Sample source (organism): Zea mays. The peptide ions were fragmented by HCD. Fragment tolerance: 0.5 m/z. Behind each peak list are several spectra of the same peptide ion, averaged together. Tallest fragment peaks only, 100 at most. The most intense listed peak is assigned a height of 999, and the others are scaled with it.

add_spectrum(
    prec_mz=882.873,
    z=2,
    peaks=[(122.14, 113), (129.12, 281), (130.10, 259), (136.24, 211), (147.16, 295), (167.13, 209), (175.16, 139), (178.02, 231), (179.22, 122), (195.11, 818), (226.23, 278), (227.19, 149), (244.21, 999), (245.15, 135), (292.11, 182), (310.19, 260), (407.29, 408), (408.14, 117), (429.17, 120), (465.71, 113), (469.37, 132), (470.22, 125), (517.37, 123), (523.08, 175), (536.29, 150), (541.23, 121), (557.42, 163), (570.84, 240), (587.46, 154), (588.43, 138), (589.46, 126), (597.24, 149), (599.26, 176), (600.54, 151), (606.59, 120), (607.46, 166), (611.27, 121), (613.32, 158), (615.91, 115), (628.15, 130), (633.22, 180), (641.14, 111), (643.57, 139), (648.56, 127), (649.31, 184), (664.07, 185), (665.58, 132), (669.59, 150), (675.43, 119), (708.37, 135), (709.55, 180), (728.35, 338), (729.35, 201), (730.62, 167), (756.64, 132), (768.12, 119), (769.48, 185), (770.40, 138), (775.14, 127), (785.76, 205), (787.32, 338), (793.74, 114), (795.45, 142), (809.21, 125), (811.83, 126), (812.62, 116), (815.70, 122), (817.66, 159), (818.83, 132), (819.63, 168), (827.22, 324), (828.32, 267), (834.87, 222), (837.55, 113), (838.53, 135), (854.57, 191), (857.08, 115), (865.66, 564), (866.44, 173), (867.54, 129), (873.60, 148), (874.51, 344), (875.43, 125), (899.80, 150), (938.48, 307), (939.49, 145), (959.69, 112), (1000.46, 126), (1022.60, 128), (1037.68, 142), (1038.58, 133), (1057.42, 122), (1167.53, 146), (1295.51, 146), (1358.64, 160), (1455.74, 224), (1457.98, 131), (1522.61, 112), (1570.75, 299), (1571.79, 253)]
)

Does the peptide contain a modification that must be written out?
Yes, it is modified: carbamidomethylation on C4.

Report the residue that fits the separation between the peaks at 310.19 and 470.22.
Difference 160.03, in line with cysteine (C) with carbamidomethylation (residue mass 160.03).

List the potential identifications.
GHDC(cam)EEVTETAEYPK (prob. 99%)

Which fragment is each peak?
y1-H2O at 129.12; imm Y at 136.24; y1 at 147.16; a2 at 167.13; b2 at 195.11; y2-H2O at 226.23; y2 at 244.21; b3-H2O at 292.11; b3 at 310.19; y3 at 407.29; y3 isotope at 408.14; b4 at 470.22; y4 at 536.29; b5 at 599.26; y5 at 607.46; y11 2+ at 648.56; y6 at 708.37; b6 or y12 2+ at 728.35; b7 at 827.22; y7 at 837.55; y14 2+ at 854.57; y8 at 938.48; y8 isotope at 939.49; y9 at 1037.68; b9 at 1057.42; y11 at 1295.51; b12 at 1358.64; y12 at 1455.74; y13 at 1570.75; y13 isotope at 1571.79

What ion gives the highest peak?
The signal at m/z 244.21 corresponds to y2, namely the last 2 residues (PK), charge 1+.

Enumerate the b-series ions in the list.
b2, b3, b4, b5, b7, b9 and b12.

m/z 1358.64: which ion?
The annotation at m/z 1358.64 is b12, which stands for the first 12 residues (GHDCEEVTETAE), charge 1+.